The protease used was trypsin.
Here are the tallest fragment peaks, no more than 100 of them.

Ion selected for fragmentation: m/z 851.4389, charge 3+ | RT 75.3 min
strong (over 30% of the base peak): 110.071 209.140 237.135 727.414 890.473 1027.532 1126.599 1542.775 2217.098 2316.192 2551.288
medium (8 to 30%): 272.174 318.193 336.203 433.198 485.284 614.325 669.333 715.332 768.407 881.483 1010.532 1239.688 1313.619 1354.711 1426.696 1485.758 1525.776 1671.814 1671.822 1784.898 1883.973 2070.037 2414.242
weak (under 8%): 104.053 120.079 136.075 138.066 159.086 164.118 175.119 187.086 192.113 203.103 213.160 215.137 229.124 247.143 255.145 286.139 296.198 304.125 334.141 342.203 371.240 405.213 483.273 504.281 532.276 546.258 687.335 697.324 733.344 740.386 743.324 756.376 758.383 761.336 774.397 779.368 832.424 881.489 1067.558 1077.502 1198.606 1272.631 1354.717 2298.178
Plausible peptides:
#1 HVVFGEVLEGMDIVHYIENVPR: 99%
Modified residues: none
Monoisotopic mass: 2551.2893 Da
Intensity explained: 81%
Backbone bonds with an ion: 19 of 21
Order taken from the database: H1-V2, G5-E6
Assignments: 104.05 is imm(M) | 110.07 is imm(H) | 120.08 is imm(F) | 136.08 is imm(Y) | 175.12 is y1 | 209.14 is a2 | 213.16 is int(VL) | 237.14 is b2 | 247.14 is int(VF) | 255.15 is y2-NH3 | 272.17 is y2 | 286.14 is int(GEV) | 318.19 is b3-H2O | 334.14 is int(FGE) | 336.20 is b3 | 342.20 is int(EVL) | 371.24 is y3 | 483.27 is b4 | 485.28 is y4 | 614.33 is y5 | 669.33 is b6 | 727.41 is y6 | 768.41 is b7 | 881.49 is b8 | 890.47 is y7 | 1010.53 is b9 | 1027.53 is y8 | 1067.56 is b10 | 1126.60 is y9 | 1198.61 is b11 | 1239.69 is y10 | 1313.62 is b12 | 1354.71 is y11 | 1426.70 is b13 | 1485.76 is y12 | 1525.78 is b14 | 1542.78 is y13 | 1671.81 is y14 | 1784.90 is y15 | 1883.97 is y16 | 2070.04 is y18 | 2217.10 is y19 | 2298.18 is y20-H2O | 2316.19 is y20